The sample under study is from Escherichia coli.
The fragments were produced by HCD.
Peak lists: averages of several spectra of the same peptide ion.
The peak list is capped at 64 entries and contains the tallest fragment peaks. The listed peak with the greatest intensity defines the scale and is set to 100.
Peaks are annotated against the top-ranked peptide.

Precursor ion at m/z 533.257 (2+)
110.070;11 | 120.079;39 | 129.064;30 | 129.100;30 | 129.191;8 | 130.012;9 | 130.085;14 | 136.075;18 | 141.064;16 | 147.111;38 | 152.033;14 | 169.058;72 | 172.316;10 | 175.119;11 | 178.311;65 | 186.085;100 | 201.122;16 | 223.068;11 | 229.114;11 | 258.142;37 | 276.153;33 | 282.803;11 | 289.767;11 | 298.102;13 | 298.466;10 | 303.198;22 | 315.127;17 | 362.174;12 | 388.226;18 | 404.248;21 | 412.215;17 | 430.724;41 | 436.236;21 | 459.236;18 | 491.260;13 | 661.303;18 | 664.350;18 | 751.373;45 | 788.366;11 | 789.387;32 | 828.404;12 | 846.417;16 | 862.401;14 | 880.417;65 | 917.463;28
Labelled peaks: 147.111 y1 +K | 303.198 y3 +GV | 404.248 y4 +T | 664.350 y6 +EV[Dioxidation] | 751.373 y7 +S | 880.417 y8 +E | 186.085 b2 +GQ | 315.127 b3 +E | 129.100 y1-H2O | 130.085 y1-NH3 | 862.401 y8-H2O | 169.058 b2-NH3 | 298.102 b3-NH3 | 258.142 int. TGV
Matches:
- GQESEV[Dioxidation]TGVK [0.99]
Molecular formula: C42H72N12O20; Explained intensity: 46%; Backbone bonds with an ion: 6 of 9